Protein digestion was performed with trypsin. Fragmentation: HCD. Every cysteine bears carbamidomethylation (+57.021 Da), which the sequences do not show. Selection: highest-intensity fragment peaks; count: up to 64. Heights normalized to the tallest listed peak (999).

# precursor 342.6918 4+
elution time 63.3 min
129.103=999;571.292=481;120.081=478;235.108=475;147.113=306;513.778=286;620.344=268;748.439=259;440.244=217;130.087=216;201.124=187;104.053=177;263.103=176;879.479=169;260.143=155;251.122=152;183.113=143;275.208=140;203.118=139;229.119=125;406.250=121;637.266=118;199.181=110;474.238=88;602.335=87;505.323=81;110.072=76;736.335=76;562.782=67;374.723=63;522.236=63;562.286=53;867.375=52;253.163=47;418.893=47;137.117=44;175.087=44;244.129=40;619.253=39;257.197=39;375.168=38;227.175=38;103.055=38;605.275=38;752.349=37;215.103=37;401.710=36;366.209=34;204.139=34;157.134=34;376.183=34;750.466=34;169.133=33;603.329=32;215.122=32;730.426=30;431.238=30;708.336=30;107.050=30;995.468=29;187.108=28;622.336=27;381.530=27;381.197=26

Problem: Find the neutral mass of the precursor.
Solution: 1366.738 Da, i.e. (m/z − 1.00728) × 4.

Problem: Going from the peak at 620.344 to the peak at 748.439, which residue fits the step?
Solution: The peaks are 128.095 apart, matching lysine (K) with residue mass 128.095.

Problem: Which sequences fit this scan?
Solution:
1. ILDFMKDVMKK 0.99

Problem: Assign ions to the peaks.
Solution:
147.113: y1+
275.208: y2+
406.250: y3+
505.323: y4+
253.163: y4++
620.344: y5+
748.439: y6+
374.723: y6++
879.479: y7+
440.244: y7++
513.778: y8++
571.292: y9++
381.197: y9+++
418.893: y10+++
227.175: b2+
129.103: y1-H2O+
130.087: y1-NH3+
257.197: y2-H2O+
602.335: y5-H2O+
730.426: y6-H2O+
366.209: y6-NH3++
431.238: y7-H2O++
562.286: y9-H2O++
562.782: y9-NH3++
199.181: a2+
187.108: internal DV-CO
201.124: internal LD-CO
215.103: internal DV
229.119: internal LD
235.108: internal DF-CO
244.129: internal KD
260.143: internal MK
263.103: internal DF
375.168: internal MKD
474.238: internal MKDV
522.236: internal DFMK
104.053: M immonium
120.081: F immonium
381.530: y9+++ iso1

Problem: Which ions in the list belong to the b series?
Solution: b2.

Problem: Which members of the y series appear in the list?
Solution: y1, y2, y3, y4, y5, y6, y7, y8, y9 and y10.

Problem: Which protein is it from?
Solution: Integrin alpha-L (ITGAL, P20701), residues 175 to 185.

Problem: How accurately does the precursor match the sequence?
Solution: The calculated m/z comes out at 342.6911, for an error of +2.1 ppm.